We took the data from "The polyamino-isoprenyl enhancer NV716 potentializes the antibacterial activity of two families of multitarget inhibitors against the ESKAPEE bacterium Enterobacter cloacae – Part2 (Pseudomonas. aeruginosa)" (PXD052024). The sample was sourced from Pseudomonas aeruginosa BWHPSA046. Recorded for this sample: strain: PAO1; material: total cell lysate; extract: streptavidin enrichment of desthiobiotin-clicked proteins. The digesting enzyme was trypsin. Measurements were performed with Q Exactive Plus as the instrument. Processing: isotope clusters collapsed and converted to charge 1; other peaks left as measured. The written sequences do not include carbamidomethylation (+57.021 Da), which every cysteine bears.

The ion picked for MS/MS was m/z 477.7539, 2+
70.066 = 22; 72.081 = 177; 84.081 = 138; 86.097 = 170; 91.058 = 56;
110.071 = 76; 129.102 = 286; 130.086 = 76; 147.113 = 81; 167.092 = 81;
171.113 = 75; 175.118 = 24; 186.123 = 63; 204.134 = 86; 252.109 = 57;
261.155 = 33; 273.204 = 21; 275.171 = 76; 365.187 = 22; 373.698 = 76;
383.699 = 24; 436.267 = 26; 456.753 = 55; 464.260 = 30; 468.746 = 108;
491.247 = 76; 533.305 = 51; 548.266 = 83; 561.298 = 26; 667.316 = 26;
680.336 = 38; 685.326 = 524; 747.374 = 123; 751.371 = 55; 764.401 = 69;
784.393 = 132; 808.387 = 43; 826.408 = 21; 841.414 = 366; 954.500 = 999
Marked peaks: -
Candidates, best first: unassigned